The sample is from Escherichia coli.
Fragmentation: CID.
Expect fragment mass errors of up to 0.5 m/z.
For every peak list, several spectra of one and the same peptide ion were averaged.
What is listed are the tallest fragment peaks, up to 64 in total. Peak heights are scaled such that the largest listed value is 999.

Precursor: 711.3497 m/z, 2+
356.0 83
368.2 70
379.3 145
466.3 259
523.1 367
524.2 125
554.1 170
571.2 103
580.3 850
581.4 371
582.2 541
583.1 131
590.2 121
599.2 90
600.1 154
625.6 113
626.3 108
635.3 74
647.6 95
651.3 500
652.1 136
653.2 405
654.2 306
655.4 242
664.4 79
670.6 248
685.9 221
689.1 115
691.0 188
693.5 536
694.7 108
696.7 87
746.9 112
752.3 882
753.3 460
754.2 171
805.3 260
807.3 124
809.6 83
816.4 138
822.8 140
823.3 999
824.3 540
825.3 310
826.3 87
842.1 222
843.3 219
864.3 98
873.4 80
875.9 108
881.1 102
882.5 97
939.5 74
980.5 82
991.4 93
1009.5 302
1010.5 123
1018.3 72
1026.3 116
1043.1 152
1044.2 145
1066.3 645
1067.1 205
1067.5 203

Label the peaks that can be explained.
379.3 (y3 +GFR) | 466.3 (y4 +S) | 523.1 (y5 +G) | 580.3 (y6 +G) | 651.3 (y7 +A) | 752.3 (y8 +T) | 823.3 (y9 +A) | 1009.5 (y10 +W) | 1066.3 (y11 +G) | 356.0 (b4) | 599.2 (b6 +GW) | 991.4 (y10-H2O) | 582.2 (b6-NH3) | 939.5 (b11-NH3) | 571.2 (a6) | 524.2 (y5+i) | 581.4 (y6+i) | 583.1 (b6-NH3+i) | 753.3 (y8+i) | 824.3 (y9+i) | 1010.5 (y10+i)

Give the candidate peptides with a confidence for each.
GNALGWATAGGSGFR
Chance of being right: 99%
Close rivals: none

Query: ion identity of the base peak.
Peak m/z 823.3 -> y9: the last 9 residues (ATAGGSGFR), charge 1+.